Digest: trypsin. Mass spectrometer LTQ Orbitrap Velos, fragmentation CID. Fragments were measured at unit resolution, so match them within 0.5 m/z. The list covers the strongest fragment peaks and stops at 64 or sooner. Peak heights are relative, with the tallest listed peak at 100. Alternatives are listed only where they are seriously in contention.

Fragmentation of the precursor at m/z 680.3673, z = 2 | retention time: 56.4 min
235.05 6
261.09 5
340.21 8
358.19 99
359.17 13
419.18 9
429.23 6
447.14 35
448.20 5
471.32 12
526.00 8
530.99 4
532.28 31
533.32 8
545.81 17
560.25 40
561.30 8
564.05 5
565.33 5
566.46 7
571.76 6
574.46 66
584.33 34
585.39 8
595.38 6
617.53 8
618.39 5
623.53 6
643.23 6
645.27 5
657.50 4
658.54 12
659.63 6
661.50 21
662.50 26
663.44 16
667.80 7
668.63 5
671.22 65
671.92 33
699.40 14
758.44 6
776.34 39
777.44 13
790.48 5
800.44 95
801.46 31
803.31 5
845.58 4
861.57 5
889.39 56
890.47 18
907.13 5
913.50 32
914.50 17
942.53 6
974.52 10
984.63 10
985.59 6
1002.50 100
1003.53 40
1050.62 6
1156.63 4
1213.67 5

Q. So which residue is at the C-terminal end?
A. That is lysine (K).

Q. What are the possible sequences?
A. [Gln->pyro-Glu]-QTPHITDLLPGGK 99%

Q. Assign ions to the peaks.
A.
- 1002.50: b9+
- 358.19: y4+
- 800.44: y8+
- 574.46: y11++
- 671.22: precursor-H2O++
- 889.39: b8+
- 560.25: b5+
- 1003.53: b9+ iso1
- 776.34: b7+
- 447.14: b4+
- 584.33: y6+
- 913.50: y9+
- 801.46: y8+ iso1
- 532.28: a5+
- 661.50: b6+
- 890.47: b8+ iso1
- 914.50: y9+ iso1
- 699.40: y7+
- 359.17: y4+ iso1
- 777.44: b7+ iso1
- 471.32: y5+
- 984.63: b9-H2O+
- 974.52: a9+
- 419.18: a4+
- 340.21: y4-H2O+
- 561.30: b5+ iso1
- 526.00: y10++
- 585.39: y6+ iso1
- 643.23: b6-H2O+
- 1050.62: y10+
- 429.23: b4-H2O+
- 758.44: b7-H2O+
- 261.09: y3+
- 448.20: b4+ iso1
- 1213.67: b12+
- 1156.63: b11+

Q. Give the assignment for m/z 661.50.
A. That's b6+ at m/z 661.50, in other words the first 6 residues (QTPHIT), charge 1+.

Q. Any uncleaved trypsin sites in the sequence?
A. No site was missed.

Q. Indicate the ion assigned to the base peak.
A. The ion observed at m/z 1002.50 is b9+. It represents the first 9 residues (QTPHITDLL), charge 1+.